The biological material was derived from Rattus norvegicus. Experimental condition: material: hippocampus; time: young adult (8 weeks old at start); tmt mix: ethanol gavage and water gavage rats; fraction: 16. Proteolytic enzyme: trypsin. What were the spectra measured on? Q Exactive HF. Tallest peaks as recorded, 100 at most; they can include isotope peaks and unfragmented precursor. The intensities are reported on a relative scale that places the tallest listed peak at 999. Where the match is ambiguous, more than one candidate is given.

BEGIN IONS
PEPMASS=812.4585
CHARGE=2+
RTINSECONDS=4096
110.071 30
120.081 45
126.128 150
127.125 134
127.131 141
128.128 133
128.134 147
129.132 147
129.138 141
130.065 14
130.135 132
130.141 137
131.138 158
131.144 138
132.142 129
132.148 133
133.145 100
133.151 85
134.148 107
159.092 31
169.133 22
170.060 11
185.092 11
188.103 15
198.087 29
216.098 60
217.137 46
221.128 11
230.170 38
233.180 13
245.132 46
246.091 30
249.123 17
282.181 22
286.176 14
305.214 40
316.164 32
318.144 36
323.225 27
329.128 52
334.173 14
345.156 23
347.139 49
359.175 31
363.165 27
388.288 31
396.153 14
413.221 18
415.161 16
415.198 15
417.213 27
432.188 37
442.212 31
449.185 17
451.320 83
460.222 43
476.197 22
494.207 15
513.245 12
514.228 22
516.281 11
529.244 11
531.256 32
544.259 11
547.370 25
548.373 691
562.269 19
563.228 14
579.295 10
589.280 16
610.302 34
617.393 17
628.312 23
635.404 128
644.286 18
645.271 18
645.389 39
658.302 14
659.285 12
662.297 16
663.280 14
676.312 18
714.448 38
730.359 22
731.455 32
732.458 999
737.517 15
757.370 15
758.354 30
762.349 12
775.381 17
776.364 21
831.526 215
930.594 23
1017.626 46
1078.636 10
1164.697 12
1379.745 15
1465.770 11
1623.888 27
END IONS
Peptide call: IMNTFSVVPSPK(tmtpro), very strong
Formula: C68[13C]7H123N15[15N]2O20S | Theoretical neutral mass: 1622.9027 Da | Precursor error: -0.1 ppm | Explained intensity: 84% | Backbone bonds with an ion: 10 of 11 | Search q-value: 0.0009 | Measured neutral mass: 1622.902 Da
Fragment ions:
- immonium F, 120.081
- tag reporter, 126.128
- tag reporter, 127.125
- tag reporter, 127.131
- tag reporter, 128.128
- tag reporter, 128.134
- tag reporter, 129.132
- tag reporter, 129.138
- tag reporter, 130.135
- tag reporter, 130.141
- tag reporter, 131.138
- tag reporter, 131.144
- tag reporter, 132.142
- tag reporter, 132.148
- tag reporter, 133.145
- tag reporter, 133.151
- tag reporter, 134.148
- int(PS), 185.092
- int(NT-CO), 188.103
- int(NT-H2O), 198.087
- int(NT), 216.098
- a2, 217.137
- int(TF-CO), 221.128
- b2, 245.132
- int(MN), 246.091
- int(TF), 249.123
- int(SVV), 286.176
- tag ion, 305.214
- int(FSV-H2O), 316.164
- int(MNT-H2O), 329.128
- int(FSV), 334.173
- int(NTF-H2O), 345.156
- int(MNT), 347.139
- b3, 359.175
- int(NTF), 363.165
- b4-H2O, 442.212
- y1, 451.320
- b4, 460.222
- int(MNTF), 494.207
- y2, 548.373
- b5-H2O, 589.280
- y3-H2O, 617.393
- y3, 635.404
- b6-H2O, 676.312
- y4-H2O, 714.448
- y4, 732.458
- b7-H2O, 775.381
- b7-NH3, 776.364
- y5, 831.526
- y6, 930.594
- y7, 1017.626
- y8, 1164.697